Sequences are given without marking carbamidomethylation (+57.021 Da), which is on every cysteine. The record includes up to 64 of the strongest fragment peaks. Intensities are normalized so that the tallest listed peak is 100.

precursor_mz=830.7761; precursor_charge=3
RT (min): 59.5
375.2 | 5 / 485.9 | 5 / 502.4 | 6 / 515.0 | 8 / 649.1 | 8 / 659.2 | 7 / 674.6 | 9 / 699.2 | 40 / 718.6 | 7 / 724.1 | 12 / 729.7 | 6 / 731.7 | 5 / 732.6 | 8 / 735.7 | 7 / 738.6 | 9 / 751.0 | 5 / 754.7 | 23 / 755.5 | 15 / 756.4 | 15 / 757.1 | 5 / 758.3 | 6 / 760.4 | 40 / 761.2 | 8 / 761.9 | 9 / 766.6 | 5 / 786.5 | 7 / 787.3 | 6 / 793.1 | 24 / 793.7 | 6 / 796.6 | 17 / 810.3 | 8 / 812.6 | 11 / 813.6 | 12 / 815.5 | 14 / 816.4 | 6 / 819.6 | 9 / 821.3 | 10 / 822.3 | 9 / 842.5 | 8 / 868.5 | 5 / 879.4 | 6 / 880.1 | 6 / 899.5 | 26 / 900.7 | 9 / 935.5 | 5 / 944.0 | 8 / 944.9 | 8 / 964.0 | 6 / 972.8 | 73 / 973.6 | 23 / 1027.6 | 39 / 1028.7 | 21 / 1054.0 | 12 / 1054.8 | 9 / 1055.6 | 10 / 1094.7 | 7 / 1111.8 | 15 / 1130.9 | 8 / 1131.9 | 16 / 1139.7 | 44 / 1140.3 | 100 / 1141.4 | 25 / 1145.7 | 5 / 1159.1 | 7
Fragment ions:
842.5  y7
899.5  y8 +G
485.9  y9(2+) +A
1027.6  y10 +G
699.2  y13(2+) +RNV
756.4  y14(2+) +D
944.0  y17(2+) +EVF
972.8  y18(2+) +G
1054.0  y19(2+) +Y
1139.7  y21(2+) +GN
760.4  y21(3+)
732.6  b13(2+)
796.6  b15(2+) +GA
868.5  b17(2+) +GS
815.5  b8-NH3
816.4  b8-NH3 13C
900.7  y8 13C
1028.7  y10 13C
Top hit: LVGNYGEVFDRNVGAGSPLKIER
Confidence in the match: 99%
Lower-ranked matches: n/a
Modified residues: none | Elemental formula: C110H176N32O34 | Error: +1.5 ppm | Share of listed intensity explained: 42% | Measured neutral mass: 2489.306 Da

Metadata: Proteolysis: trypsin. What were the spectra measured on? LTQ Orbitrap Elite. Expect fragment mass errors of up to 0.5 m/z.